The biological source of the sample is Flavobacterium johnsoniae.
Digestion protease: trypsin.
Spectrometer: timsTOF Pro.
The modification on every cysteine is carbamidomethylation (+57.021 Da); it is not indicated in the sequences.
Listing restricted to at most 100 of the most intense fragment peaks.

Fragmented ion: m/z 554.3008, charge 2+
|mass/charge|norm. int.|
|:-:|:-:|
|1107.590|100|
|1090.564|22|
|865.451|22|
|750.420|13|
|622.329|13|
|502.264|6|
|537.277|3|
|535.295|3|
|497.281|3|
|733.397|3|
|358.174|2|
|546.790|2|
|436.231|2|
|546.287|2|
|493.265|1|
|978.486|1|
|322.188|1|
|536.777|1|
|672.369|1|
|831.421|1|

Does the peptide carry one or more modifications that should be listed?
The answer is no.

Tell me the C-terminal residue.
The residue is arginine (R).

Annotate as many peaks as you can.
y2 322.188
y3 436.231
y4 535.295
y5 622.329
y6 750.420
y7 865.451
y8^2+ 497.281
b3 358.174
b6 672.369
y6-NH3 733.397
prec 1107.590

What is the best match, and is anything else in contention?
NKDKSVNFR - very high

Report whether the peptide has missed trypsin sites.
2, located after K2 and K4.

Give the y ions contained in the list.
y2, y3, y4, y5, y6, y7 and y8.

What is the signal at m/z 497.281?
The peak at m/z 497.281 is assigned to y8^2+, which represents the last 8 residues (KDKSVNFR), charge 2+.